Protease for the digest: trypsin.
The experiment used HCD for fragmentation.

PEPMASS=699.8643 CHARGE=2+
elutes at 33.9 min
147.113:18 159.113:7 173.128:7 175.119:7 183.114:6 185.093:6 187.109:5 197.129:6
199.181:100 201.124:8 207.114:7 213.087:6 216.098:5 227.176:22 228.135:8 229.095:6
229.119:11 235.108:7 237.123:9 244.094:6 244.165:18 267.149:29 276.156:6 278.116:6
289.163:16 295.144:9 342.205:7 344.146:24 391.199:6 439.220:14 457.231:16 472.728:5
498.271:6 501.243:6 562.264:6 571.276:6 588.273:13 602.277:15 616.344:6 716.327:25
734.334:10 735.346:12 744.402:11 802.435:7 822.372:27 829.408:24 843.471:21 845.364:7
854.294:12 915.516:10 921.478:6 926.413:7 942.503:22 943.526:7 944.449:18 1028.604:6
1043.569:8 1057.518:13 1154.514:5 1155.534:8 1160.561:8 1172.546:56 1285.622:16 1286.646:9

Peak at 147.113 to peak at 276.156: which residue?
Measured gap 129.043 versus residue mass 129.043: a match to glutamate (E).

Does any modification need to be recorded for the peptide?
No, none to report.

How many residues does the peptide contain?
It contains 11 residues.

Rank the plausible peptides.
IIDDLLNYYEK
Confidence: 0.99

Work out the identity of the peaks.
147.113 y1
276.156 y2
439.220 y3
602.277 y4
716.327 y5
829.408 y6
942.503 y7
1057.518 y8
1172.546 y9
1285.622 y10
227.176 b2
342.205 b3
457.231 b4
1155.534 y9-17
199.181 a2
201.124 internal ID-28
228.135 internal LN
229.119 internal ID
278.116 internal NY
344.146 internal IDD
391.199 internal LNY
Probable co-eluting peptide: SFIGHTSDVFSVSFSPDNR (3+), giving y1 175.119, b2 235.108, y2 289.163, y4 501.243, y5 588.273, y6 735.346, y7 822.372, b9 944.449